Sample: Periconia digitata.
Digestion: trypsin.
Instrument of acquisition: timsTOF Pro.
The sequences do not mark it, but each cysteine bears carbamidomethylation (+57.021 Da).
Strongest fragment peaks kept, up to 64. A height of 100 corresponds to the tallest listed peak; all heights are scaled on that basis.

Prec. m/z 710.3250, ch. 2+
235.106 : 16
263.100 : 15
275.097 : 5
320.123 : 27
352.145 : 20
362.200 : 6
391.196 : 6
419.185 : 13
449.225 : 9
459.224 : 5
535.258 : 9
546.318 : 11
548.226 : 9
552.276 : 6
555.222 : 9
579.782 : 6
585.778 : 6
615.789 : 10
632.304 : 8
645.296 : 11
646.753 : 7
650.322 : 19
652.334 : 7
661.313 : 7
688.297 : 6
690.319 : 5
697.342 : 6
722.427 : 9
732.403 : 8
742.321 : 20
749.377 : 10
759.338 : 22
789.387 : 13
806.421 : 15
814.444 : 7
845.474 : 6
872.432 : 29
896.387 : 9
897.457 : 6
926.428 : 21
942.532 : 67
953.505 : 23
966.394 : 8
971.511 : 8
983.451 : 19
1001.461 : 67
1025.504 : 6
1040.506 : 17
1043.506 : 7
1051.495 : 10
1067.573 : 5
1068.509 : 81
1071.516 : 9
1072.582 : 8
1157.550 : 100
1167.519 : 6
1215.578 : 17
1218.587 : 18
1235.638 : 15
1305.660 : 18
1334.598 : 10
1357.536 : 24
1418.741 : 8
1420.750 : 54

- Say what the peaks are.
  235.106 -> a2, 263.100 -> b2, 320.123 -> b3, 352.145 -> y3, 391.196 -> a4, 419.185 -> b4, 548.226 -> b5, 645.296 -> y6, 661.313 -> b6, 742.321 -> y7-NH3, 759.338 -> y7, 872.432 -> y8, 983.451 -> y9-H2O, 1001.461 -> y9, 1040.506 -> a10, 1051.495 -> b10-NH3, 1068.509 -> b10, 1157.550 -> y11, 1215.578 -> b11

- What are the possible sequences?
  DFGVELNHGVFEG (0.99)